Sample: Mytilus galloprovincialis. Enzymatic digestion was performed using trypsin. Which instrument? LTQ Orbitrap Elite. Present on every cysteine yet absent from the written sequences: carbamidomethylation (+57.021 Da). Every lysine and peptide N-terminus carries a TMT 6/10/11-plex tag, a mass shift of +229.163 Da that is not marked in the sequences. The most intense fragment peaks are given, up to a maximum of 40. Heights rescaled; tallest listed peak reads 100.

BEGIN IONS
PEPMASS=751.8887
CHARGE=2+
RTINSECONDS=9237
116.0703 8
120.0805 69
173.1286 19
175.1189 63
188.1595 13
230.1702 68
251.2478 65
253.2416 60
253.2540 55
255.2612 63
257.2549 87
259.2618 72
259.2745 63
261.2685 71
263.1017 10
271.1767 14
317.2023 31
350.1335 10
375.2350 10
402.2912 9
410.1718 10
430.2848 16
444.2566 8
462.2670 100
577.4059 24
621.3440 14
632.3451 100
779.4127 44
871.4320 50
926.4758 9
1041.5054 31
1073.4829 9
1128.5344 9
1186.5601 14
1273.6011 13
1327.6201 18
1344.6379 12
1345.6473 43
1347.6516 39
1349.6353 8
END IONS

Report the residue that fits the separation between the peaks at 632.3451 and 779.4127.
The peaks are 147.0676 apart, matching phenylalanine (F) with residue mass 147.0684.

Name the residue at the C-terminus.
Arginine, written R.

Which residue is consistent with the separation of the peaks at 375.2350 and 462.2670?
Delta = 87.0320; match: serine (S) (residue mass 87.0320).

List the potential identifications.
SLSDFFDSSIR (confidence 99%)

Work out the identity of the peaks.
- F immonium, 120.0805
- y1, 175.1189
- whole tag, 230.1702
- DF internal, 263.1017
- y2-NH3, 271.1767
- b1, 317.2023
- SDF internal, 350.1335
- y3, 375.2350
- a2, 402.2912
- DFF internal, 410.1718
- b2, 430.2848
- y4-H2O, 444.2566
- y4, 462.2670
- b4, 632.3451
- b5, 779.4127
- y7, 871.4320
- b6, 926.4758
- b7, 1041.5054
- y9, 1073.4829
- b8, 1128.5344
- y10, 1186.5601